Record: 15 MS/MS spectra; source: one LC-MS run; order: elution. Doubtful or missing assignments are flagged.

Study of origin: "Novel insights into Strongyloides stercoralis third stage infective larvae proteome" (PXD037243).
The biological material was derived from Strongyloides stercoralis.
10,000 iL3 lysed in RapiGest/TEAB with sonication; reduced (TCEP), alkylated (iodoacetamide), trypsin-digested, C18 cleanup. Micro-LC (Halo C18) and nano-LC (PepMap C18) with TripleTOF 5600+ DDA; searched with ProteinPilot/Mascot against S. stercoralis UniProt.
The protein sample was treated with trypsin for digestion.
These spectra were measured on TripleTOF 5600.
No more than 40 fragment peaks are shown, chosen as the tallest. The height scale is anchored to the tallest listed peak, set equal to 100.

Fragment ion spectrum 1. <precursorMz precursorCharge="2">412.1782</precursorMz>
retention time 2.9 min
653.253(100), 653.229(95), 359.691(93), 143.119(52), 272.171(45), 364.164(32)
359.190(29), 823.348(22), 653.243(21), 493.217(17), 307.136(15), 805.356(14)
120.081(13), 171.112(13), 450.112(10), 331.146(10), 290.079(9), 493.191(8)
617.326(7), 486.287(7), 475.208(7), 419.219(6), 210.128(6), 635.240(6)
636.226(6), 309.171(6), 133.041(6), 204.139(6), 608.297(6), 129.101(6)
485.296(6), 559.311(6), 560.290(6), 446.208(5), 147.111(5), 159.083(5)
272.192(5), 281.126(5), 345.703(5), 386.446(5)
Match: GIC(+57.02)EC(+57.02)GK
Match probability: 0.55
Also possible: another sequence or form, 0.45
Annotated peaks:
653.253(100) (?), 653.229(95) (?), 359.691(93) (?), 143.119(52) (a2), 272.171(45) (?), 364.164(32) (y3)
359.190(29) (?), 823.348(22) (precursor), 653.243(21) (y5), 493.217(17) (y4), 307.136(15) (?), 805.356(14) (?)
120.081(13) (?), 171.112(13) (b2), 450.112(10) (internal C(+57.02)EC(+57.02)), 331.146(10) (b3), 290.079(9) (?), 493.191(8) (?)
617.326(7) (?), 486.287(7) (?), 475.208(7) (?), 419.219(6) (?), 210.128(6) (?), 635.240(6) (y5-H2O)
636.226(6) (?), 309.171(6) (?), 133.041(6) (?), 204.139(6) (?), 608.297(6) (?), 129.101(6) (y1-H2O)
485.296(6) (?), 559.311(6) (?), 560.290(6) (?), 446.208(5) (?), 147.111(5) (y1), 159.083(5) (?)
272.192(5) (?), 281.126(5) (?), 345.703(5) (?), 386.446(5) (?)

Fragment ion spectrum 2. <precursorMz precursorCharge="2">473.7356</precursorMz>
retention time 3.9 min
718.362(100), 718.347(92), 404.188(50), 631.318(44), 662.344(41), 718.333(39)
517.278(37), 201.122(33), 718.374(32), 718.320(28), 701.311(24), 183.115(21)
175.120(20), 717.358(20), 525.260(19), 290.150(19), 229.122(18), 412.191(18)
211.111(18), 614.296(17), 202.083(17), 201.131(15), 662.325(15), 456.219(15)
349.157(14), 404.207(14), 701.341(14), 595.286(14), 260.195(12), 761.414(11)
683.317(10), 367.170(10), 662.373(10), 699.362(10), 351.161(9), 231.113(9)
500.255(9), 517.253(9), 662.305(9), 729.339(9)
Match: EVSNLNDR
Match probability: 0.98
Annotated peaks:
718.362(100) (?), 718.347(92) (y6), 404.188(50) (y3), 631.318(44) (y5), 662.344(41) (?), 718.333(39) (?)
517.278(37) (y4), 201.122(33) (a2), 718.374(32) (?), 718.320(28) (?), 701.311(24) (y6-NH3), 183.115(21) (?)
175.120(20) (y1), 717.358(20) (?), 525.260(19) (b5-H2O), 290.150(19) (y2), 229.122(18) (b2), 412.191(18) (b4-H2O)
211.111(18) (b2-H2O), 614.296(17) (y5-NH3), 202.083(17) (internal SN), 201.131(15) (?), 662.325(15) (?), 456.219(15) (?)
349.157(14) (?), 404.207(14) (?), 701.341(14) (?), 595.286(14) (?), 260.195(12) (?), 761.414(11) (?)
683.317(10) (?), 367.170(10) (?), 662.373(10) (?), 699.362(10) (?), 351.161(9) (y6-NH3^2), 231.113(9) (?)
500.255(9) (y4-NH3), 517.253(9) (?), 662.305(9) (?), 729.339(9) (?)

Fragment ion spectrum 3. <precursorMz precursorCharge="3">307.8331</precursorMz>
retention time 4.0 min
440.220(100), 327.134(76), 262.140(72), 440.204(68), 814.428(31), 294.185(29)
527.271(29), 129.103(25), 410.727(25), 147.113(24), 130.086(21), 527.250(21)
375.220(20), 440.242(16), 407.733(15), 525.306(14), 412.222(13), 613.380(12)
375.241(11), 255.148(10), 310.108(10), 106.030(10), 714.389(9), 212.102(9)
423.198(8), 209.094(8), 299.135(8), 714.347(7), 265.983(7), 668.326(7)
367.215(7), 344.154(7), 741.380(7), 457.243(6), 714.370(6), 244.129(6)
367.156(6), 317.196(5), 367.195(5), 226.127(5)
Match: TSARPDFK
Match probability: 0.75
Also possible: another sequence or form, 0.25
Annotated peaks:
440.220(100) (?), 327.134(76) (?), 262.140(72) (?), 440.204(68) (?), 814.428(31) (?), 294.185(29) (y2)
527.271(29) (?), 129.103(25) (y1-H2O), 410.727(25) (y7^2), 147.113(24) (y1), 130.086(21) (y1-NH3), 527.250(21) (?)
375.220(20) (?), 440.242(16) (?), 407.733(15) (?), 525.306(14) (?), 412.222(13) (?), 613.380(12) (?)
375.241(11) (?), 255.148(10) (?), 310.108(10) (?), 106.030(10) (?), 714.389(9) (?), 212.102(9) (?)
423.198(8) (?), 209.094(8) (?), 299.135(8) (?), 714.347(7) (?), 265.983(7) (?), 668.326(7) (?)
367.215(7) (?), 344.154(7) (?), 741.380(7) (?), 457.243(6) (?), 714.370(6) (?), 244.129(6) (?)
367.156(6) (?), 317.196(5) (?), 367.195(5) (?), 226.127(5) (?)

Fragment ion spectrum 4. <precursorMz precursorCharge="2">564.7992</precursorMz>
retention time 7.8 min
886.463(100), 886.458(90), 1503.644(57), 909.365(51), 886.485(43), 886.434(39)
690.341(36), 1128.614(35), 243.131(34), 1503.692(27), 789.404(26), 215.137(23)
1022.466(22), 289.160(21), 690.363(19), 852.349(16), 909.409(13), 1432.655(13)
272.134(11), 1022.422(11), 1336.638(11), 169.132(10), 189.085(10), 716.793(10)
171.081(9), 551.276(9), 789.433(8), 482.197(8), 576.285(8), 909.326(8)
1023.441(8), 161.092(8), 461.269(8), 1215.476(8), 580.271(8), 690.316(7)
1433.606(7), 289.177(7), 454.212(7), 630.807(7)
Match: IEPVNDNSLK
Match probability: 0.90
Annotated peaks:
886.463(100) (y8), 886.458(90) (?), 1503.644(57) (?), 909.365(51) (?), 886.485(43) (?), 886.434(39) (?)
690.341(36) (y6), 1128.614(35) (?), 243.131(34) (b2), 1503.692(27) (?), 789.404(26) (y7), 215.137(23) (a2)
1022.466(22) (?), 289.160(21) (?), 690.363(19) (?), 852.349(16) (?), 909.409(13) (?), 1432.655(13) (?)
272.134(11) (?), 1022.422(11) (?), 1336.638(11) (?), 169.132(10) (?), 189.085(10) (?), 716.793(10) (?)
171.081(9) (?), 551.276(9) (?), 789.433(8) (?), 482.197(8) (?), 576.285(8) (y5), 909.326(8) (?)
1023.441(8) (?), 161.092(8) (?), 461.269(8) (y4), 1215.476(8) (?), 580.271(8) (?), 690.316(7) (?)
1433.606(7) (?), 289.177(7) (?), 454.212(7) (?), 630.807(7) (?)

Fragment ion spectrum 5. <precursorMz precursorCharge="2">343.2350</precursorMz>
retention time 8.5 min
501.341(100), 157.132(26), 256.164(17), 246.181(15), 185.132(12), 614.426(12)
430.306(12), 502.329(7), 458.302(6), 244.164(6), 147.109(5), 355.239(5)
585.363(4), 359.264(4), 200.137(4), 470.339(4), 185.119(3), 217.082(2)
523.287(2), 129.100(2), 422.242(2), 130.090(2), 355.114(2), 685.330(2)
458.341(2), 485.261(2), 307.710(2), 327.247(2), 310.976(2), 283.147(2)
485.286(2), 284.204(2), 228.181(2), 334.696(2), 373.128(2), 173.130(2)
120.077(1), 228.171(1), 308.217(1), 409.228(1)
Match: ALAAIVK
Match probability: 0.80
Also possible: another sequence or form, 0.20
Annotated peaks:
501.341(100) (y5), 157.132(26) (a2), 256.164(17) (b3), 246.181(15) (y2), 185.132(12) (b2), 614.426(12) (y6)
430.306(12) (y4), 502.329(7) (?), 458.302(6) (?), 244.164(6) (?), 147.109(5) (?), 355.239(5) (?)
585.363(4) (?), 359.264(4) (y3), 200.137(4) (?), 470.339(4) (?), 185.119(3) (?), 217.082(2) (?)
523.287(2) (?), 129.100(2) (?), 422.242(2) (?), 130.090(2) (?), 355.114(2) (?), 685.330(2) (?)
458.341(2) (?), 485.261(2) (?), 307.710(2) (y6^2), 327.247(2) (?), 310.976(2) (?), 283.147(2) (?)
485.286(2) (?), 284.204(2) (?), 228.181(2) (?), 334.696(2) (?), 373.128(2) (?), 173.130(2) (?)
120.077(1) (?), 228.171(1) (a3), 308.217(1) (?), 409.228(1) (?)

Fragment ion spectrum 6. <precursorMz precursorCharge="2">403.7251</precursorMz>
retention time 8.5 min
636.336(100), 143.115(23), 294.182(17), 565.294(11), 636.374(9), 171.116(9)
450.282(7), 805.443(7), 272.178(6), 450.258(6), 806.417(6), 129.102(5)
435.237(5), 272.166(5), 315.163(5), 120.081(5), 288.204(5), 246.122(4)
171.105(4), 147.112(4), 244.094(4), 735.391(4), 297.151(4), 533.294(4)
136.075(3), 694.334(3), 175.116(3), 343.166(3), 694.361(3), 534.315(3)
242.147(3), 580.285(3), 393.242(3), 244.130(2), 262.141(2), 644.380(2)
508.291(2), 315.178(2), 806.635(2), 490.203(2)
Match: AVADGVFK
Match probability: 0.80
Also possible: another sequence or form, 0.20
Annotated peaks:
636.336(100) (y6), 143.115(23) (a2), 294.182(17) (y2), 565.294(11) (y5), 636.374(9) (?), 171.116(9) (b2)
450.282(7) (?), 805.443(7) (?), 272.178(6) (?), 450.258(6) (?), 806.417(6) (?), 129.102(5) (y1-H2O)
435.237(5) (?), 272.166(5) (?), 315.163(5) (?), 120.081(5) (Imm-F), 288.204(5) (?), 246.122(4) (?)
171.105(4) (?), 147.112(4) (y1), 244.094(4) (internal ADG), 735.391(4) (y7), 297.151(4) (?), 533.294(4) (?)
136.075(3) (?), 694.334(3) (?), 175.116(3) (?), 343.166(3) (?), 694.361(3) (?), 534.315(3) (?)
242.147(3) (b3), 580.285(3) (?), 393.242(3) (y3), 244.130(2) (?), 262.141(2) (?), 644.380(2) (?)
508.291(2) (?), 315.178(2) (?), 806.635(2) (?), 490.203(2) (?)

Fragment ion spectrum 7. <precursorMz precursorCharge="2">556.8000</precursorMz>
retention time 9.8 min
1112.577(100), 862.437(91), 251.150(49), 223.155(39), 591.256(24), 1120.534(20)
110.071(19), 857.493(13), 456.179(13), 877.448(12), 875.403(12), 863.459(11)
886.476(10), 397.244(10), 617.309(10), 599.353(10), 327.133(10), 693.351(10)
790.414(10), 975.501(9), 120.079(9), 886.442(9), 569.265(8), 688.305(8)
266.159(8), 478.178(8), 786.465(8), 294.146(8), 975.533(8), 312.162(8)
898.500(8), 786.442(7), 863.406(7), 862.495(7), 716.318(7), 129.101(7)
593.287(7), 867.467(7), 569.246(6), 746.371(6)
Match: no confident match

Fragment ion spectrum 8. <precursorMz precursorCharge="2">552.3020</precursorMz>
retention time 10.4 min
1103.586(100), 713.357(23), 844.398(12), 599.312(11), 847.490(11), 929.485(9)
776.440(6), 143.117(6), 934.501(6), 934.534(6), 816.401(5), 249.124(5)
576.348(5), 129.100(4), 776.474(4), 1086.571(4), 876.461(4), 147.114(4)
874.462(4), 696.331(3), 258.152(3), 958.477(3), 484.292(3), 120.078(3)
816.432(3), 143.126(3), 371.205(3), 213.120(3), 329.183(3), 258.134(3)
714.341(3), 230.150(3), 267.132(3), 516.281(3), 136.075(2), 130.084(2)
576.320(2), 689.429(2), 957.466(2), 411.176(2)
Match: RVDIDNMLK
Match probability: 0.90
Annotated peaks:
1103.586(100) (precursor), 713.357(23) (b6), 844.398(12) (b7), 599.312(11) (b5), 847.490(11) (?), 929.485(9) (y8-H2O)
776.440(6) (?), 143.117(6) (?), 934.501(6) (?), 934.534(6) (?), 816.401(5) (a7), 249.124(5) (?)
576.348(5) (?), 129.100(4) (?), 776.474(4) (?), 1086.571(4) (?), 876.461(4) (?), 147.114(4) (y1)
874.462(4) (?), 696.331(3) (b6-NH3), 258.152(3) (?), 958.477(3) (?), 484.292(3) (b4), 120.078(3) (?)
816.432(3) (?), 143.126(3) (?), 371.205(3) (b3), 213.120(3) (?), 329.183(3) (?), 258.134(3) (?)
714.341(3) (?), 230.150(3) (?), 267.132(3) (?), 516.281(3) (?), 136.075(2) (?), 130.084(2) (y1-NH3)
576.320(2) (?), 689.429(2) (?), 957.466(2) (b8), 411.176(2) (?)

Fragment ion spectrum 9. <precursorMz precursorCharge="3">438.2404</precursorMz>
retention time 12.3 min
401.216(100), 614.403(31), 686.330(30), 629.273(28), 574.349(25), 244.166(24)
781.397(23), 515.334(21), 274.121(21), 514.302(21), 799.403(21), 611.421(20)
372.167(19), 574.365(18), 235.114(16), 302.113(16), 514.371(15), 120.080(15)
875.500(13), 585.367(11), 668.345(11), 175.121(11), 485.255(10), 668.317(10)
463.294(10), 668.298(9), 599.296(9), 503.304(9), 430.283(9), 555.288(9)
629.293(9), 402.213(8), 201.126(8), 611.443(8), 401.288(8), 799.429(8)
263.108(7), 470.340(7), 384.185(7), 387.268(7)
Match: SFHIGGSILPER
Match probability: 0.98
Annotated peaks:
401.216(100) (y3), 614.403(31) (?), 686.330(30) (b7), 629.273(28) (?), 574.349(25) (?), 244.166(24) (?)
781.397(23) (b8-H2O), 515.334(21) (?), 274.121(21) (?), 514.302(21) (y4), 799.403(21) (b8), 611.421(20) (?)
372.167(19) (b3), 574.365(18) (?), 235.114(16) (b2), 302.113(16) (?), 514.371(15) (?), 120.080(15) (Imm-F)
875.500(13) (?), 585.367(11) (?), 668.345(11) (?), 175.121(11) (y1), 485.255(10) (b4), 668.317(10) (b7-H2O)
463.294(10) (?), 668.298(9) (?), 599.296(9) (b6), 503.304(9) (?), 430.283(9) (?), 555.288(9) (?)
629.293(9) (?), 402.213(8) (?), 201.126(8) (internal SI), 611.443(8) (?), 401.288(8) (?), 799.429(8) (?)
263.108(7) (?), 470.340(7) (?), 384.185(7) (y3-NH3), 387.268(7) (?)

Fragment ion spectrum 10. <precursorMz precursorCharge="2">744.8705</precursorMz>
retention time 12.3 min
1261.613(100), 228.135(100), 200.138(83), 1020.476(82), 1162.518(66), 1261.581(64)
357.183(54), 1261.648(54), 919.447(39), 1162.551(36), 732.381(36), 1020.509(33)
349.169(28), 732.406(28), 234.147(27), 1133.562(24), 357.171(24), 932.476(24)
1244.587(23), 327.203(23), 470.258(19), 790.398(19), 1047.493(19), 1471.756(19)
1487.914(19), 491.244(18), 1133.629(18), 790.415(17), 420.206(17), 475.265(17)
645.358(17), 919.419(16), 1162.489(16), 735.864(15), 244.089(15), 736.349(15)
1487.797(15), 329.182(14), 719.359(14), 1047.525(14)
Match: NIVDDAESGIDNVK
Match probability: 0.90
Annotated peaks:
1261.613(100) (?), 228.135(100) (b2), 200.138(83) (a2), 1020.476(82) (?), 1162.518(66) (y11), 1261.581(64) (y12)
357.183(54) (?), 1261.648(54) (?), 919.447(39) (?), 1162.551(36) (?), 732.381(36) (y7), 1020.509(33) (?)
349.169(28) (?), 732.406(28) (?), 234.147(27) (?), 1133.562(24) (?), 357.171(24) (?), 932.476(24) (y9)
1244.587(23) (y12-NH3), 327.203(23) (b3), 470.258(19) (?), 790.398(19) (?), 1047.493(19) (y10), 1471.756(19) (?)
1487.914(19) (?), 491.244(18) (?), 1133.629(18) (?), 790.415(17) (?), 420.206(17) (?), 475.265(17) (?)
645.358(17) (y6), 919.419(16) (?), 1162.489(16) (?), 735.864(15) (precursor-H2O^2), 244.089(15) (?), 736.349(15) (precursor-NH3^2)
1487.797(15) (?), 329.182(14) (?), 719.359(14) (?), 1047.525(14) (?)

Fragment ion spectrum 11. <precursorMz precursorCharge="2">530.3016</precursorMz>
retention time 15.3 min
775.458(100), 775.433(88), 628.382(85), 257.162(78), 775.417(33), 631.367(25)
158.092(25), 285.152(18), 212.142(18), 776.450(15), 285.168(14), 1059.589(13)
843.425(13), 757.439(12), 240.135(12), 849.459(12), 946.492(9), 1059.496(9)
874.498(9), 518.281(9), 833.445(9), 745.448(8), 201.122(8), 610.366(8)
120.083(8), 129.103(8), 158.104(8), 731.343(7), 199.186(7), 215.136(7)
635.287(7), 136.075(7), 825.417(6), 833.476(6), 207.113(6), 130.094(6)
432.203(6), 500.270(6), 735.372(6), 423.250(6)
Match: unidentified

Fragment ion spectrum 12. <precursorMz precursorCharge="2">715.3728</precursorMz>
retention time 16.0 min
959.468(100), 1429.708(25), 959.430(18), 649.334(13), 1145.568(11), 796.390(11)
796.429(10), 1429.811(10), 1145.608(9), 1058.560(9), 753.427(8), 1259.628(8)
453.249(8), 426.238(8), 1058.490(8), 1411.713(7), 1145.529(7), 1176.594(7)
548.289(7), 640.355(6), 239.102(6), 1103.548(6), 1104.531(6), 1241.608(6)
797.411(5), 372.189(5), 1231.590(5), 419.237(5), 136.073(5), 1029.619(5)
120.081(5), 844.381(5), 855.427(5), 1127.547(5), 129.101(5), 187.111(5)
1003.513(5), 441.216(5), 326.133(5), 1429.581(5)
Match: GLNSVYFTEMIR
Match probability: 0.90
Annotated peaks:
959.468(100) (y7), 1429.708(25) (precursor), 959.430(18) (?), 649.334(13) (y5), 1145.568(11) (y9), 796.390(11) (?)
796.429(10) (?), 1429.811(10) (?), 1145.608(9) (?), 1058.560(9) (?), 753.427(8) (?), 1259.628(8) (?)
453.249(8) (b5-H2O), 426.238(8) (?), 1058.490(8) (?), 1411.713(7) (?), 1145.529(7) (?), 1176.594(7) (?)
548.289(7) (y4), 640.355(6) (?), 239.102(6) (?), 1103.548(6) (?), 1104.531(6) (?), 1241.608(6) (y10-H2O)
797.411(5) (?), 372.189(5) (b4), 1231.590(5) (?), 419.237(5) (?), 136.073(5) (?), 1029.619(5) (?)
120.081(5) (Imm-F), 844.381(5) (?), 855.427(5) (?), 1127.547(5) (y9-H2O), 129.101(5) (?), 187.111(5) (?)
1003.513(5) (?), 441.216(5) (?), 326.133(5) (?), 1429.581(5) (?)

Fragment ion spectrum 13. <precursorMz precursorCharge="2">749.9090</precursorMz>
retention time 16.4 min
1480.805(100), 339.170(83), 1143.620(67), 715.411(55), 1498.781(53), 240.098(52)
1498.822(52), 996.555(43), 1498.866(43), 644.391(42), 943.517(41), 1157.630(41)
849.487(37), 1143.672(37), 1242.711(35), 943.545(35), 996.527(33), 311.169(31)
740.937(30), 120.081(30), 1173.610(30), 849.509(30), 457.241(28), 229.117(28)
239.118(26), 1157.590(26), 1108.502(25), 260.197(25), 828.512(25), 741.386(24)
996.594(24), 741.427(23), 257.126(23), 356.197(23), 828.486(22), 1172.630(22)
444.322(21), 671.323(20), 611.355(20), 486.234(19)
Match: QQVFFNYQAIIK
Match probability: 0.98
Annotated peaks:
1480.805(100) (?), 339.170(83) (b3-NH3), 1143.620(67) (y9), 715.411(55) (?), 1498.781(53) (?), 240.098(52) (b2-NH3)
1498.822(52) (precursor), 996.555(43) (y8), 1498.866(43) (?), 644.391(42) (?), 943.517(41) (?), 1157.630(41) (?)
849.487(37) (y7), 1143.672(37) (?), 1242.711(35) (y10), 943.545(35) (?), 996.527(33) (?), 311.169(31) (?)
740.937(30) (?), 120.081(30) (Imm-F), 1173.610(30) (?), 849.509(30) (?), 457.241(28) (?), 229.117(28) (?)
239.118(26) (b2-H2O), 1157.590(26) (?), 1108.502(25) (b9-H2O), 260.197(25) (y2), 828.512(25) (?), 741.386(24) (precursor-NH3^2)
996.594(24) (?), 741.427(23) (?), 257.126(23) (b2), 356.197(23) (b3), 828.486(22) (?), 1172.630(22) (?)
444.322(21) (y4), 671.323(20) (?), 611.355(20) (?), 486.234(19) (b4-NH3)

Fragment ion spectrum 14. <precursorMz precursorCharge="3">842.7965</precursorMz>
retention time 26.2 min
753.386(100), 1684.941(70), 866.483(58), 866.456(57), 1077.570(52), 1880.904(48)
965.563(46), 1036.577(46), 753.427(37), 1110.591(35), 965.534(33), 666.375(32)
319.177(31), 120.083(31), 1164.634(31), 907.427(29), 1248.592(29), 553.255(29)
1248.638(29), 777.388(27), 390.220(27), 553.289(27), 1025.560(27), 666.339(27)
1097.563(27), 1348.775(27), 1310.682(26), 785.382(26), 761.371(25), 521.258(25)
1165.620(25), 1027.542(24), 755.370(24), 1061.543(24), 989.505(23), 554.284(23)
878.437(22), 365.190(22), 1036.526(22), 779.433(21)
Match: NSGIVLLDVNPLTLGIETVGGVMSK
Match probability: 0.35
Also possible: another sequence or form, 0.65
Annotated peaks:
753.386(100) (?), 1684.941(70) (?), 866.483(58) (?), 866.456(57) (?), 1077.570(52) (y11), 1880.904(48) (?)
965.563(46) (?), 1036.577(46) (?), 753.427(37) (?), 1110.591(35) (?), 965.534(33) (?), 666.375(32) (?)
319.177(31) (?), 120.083(31) (?), 1164.634(31) (?), 907.427(29) (?), 1248.592(29) (?), 553.255(29) (?)
1248.638(29) (?), 777.388(27) (?), 390.220(27) (?), 553.289(27) (?), 1025.560(27) (b10), 666.339(27) (?)
1097.563(27) (?), 1348.775(27) (?), 1310.682(26) (?), 785.382(26) (?), 761.371(25) (?), 521.258(25) (?)
1165.620(25) (?), 1027.542(24) (?), 755.370(24) (?), 1061.543(24) (?), 989.505(23) (?), 554.284(23) (?)
878.437(22) (?), 365.190(22) (y3), 1036.526(22) (?), 779.433(21) (?)

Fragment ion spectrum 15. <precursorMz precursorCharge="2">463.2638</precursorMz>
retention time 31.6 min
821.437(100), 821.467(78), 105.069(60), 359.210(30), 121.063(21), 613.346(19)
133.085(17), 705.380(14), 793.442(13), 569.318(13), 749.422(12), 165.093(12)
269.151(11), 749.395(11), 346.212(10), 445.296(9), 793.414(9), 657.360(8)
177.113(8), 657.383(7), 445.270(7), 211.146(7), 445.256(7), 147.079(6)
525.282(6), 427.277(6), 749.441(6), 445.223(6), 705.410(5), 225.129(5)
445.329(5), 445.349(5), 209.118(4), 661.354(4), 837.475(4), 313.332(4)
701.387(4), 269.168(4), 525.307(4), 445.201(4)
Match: no peptide assigned